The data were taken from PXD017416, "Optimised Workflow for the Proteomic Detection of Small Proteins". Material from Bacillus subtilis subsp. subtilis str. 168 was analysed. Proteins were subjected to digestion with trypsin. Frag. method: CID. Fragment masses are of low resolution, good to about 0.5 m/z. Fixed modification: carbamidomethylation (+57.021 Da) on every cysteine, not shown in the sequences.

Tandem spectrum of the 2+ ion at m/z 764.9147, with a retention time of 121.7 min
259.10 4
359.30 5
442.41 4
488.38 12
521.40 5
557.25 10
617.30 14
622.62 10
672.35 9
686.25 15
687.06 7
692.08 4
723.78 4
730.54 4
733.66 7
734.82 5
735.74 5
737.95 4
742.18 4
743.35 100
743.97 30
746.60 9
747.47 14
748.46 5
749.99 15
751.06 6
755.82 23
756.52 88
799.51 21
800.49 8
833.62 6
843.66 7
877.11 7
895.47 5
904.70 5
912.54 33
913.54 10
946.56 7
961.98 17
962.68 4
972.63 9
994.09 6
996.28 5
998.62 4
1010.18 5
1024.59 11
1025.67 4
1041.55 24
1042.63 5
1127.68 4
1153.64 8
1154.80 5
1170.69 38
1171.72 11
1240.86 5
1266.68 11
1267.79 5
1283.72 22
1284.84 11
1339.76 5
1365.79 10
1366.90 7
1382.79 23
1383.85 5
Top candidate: [+43.0058]-LERDELIEELVK (confidence 0.85)
Intensity explained: 49%
Backbone bonds with an ion: 10 of 11
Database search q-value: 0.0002
Source protein: UPF0297 protein YrzL (yrzL, Q7WY61)
Residues: 68-79
Order not fixed by the main ion series: L1-E2
Marked peaks:
359.30 → y3
442.41 → b3
488.38 → y4
557.25 → b4
617.30 → y5
622.62 → y10^2
686.25 → b5
730.54 → y6
755.82 → prec-H2O^2
799.51 → b6
800.49 → b6 13C
843.66 → y7
895.47 → b7-NH3
912.54 → b7
913.54 → b7 13C
972.63 → y8
1024.59 → b8-NH3
1025.67 → b8-NH3 13C
1041.55 → b8
1042.63 → b8 13C
1153.64 → b9-NH3
1154.80 → b9-NH3 13C
1170.69 → b9
1171.72 → b9 13C
1266.68 → b10-NH3
1267.79 → b10-NH3 13C
1283.72 → b10
1284.84 → b10 13C
1365.79 → b11-NH3
1366.90 → b11-NH3 13C
1382.79 → b11
1383.85 → b11 13C